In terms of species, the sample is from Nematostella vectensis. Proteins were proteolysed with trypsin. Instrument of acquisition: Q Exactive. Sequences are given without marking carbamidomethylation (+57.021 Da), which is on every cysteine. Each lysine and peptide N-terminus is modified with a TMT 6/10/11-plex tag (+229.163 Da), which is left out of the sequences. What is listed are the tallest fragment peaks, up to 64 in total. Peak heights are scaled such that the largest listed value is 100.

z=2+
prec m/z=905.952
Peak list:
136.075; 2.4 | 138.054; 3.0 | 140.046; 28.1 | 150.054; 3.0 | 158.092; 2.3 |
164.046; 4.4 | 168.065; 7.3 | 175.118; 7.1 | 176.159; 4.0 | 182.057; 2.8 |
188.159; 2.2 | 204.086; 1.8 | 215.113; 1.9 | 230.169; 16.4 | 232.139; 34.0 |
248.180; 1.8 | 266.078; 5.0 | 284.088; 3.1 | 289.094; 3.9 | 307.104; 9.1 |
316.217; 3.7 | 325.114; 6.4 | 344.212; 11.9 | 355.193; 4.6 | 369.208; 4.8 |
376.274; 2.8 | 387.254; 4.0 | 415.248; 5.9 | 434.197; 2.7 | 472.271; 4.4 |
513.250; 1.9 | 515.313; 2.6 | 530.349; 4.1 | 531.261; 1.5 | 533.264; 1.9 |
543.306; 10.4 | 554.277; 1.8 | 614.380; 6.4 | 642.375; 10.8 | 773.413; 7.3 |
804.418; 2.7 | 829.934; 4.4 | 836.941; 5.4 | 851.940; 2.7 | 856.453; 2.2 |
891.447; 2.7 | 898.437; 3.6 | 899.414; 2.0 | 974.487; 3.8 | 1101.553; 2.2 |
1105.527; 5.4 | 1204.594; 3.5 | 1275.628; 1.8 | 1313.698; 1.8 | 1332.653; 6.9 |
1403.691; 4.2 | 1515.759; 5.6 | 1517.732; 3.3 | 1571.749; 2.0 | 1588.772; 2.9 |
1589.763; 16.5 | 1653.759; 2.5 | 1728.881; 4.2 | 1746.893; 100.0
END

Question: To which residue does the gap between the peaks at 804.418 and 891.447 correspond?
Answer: A residue mass of 87.032, that of serine (S), matches the observed gap of 87.029.

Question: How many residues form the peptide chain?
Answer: The peptide has 16 residues.

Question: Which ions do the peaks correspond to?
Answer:
y1-NH3 158.09
y1 175.12
y2-NH3 215.11
intact tag 230.17
y2 232.14
a1 316.22
b1 344.21
a2 387.25
b2 415.25
y4 434.20
b3 472.27
a4 515.31
y5 533.26
b4 543.31
a5 614.38
b5 642.38
b6 773.41
y8 804.42
b7-CH4SO 856.45
y9 891.45
y10-CH4SO 974.49
b10-CH4SO 1101.55
y11-CH4SO 1105.53
y12-CH4SO 1204.59
y13-CH4SO 1275.63
b12-CH4SO 1313.70
y14-CH4SO 1332.65
y15-CH4SO 1403.69
b14-CH4SO 1515.76

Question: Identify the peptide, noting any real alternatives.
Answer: NAGAVMM[Oxidation]SGTIVSDGR - 95%